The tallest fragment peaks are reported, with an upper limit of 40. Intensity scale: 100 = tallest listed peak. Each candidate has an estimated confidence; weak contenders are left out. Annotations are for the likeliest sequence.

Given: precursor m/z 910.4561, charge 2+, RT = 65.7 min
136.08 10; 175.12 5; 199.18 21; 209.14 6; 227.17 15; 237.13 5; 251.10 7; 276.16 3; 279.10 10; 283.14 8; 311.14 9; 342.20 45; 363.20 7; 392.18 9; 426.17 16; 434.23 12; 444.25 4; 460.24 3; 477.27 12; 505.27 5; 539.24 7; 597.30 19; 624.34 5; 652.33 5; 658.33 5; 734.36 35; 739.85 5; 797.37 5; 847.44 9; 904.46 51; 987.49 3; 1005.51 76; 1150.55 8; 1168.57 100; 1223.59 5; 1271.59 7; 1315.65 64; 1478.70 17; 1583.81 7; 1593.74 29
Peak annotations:
- 175.12: y1
- 276.16: y2
- 363.20: y3
- 434.23: y4
- 597.30: y5
- 734.36: y6
- 847.44: y7
- 904.46: y8
- 1005.51: y9
- 1168.57: y10
- 1315.65: y11
- 658.33: y11++
- 1478.70: y12
- 739.85: y12++
- 1593.74: y13
- 797.37: y13++
- 227.17: b2
- 342.20: b3
- 505.27: b4
- 652.33: b5
- 987.49: y9-H2O
- 1150.55: y10-H2O
- 199.18: a2
- 477.27: a4
- 624.34: a5
- 251.10: internal DY-CO
- 279.10: internal DY
- 283.14: internal YF-CO
- 311.14: internal YF
- 392.18: internal LDY
- 426.17: internal DYF
- 136.08: Imm-Y
Match: LLDYFYTGLHYASTR
Match probability: 0.99
Not ruled out: none in contention
Calculated monoisotopic mass: 1818.8941 Da
Cleavages seen: 13 of 14
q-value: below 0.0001
Measured neutral mass: 1818.898 Da
Order not fixed by the main ion series: none

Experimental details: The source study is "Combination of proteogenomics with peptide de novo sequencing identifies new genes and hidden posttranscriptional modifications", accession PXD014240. Origin (species): Sordaria macrospora. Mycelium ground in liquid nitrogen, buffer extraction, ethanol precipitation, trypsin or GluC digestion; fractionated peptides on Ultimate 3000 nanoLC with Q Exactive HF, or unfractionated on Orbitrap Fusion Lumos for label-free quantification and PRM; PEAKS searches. Digestion: trypsin.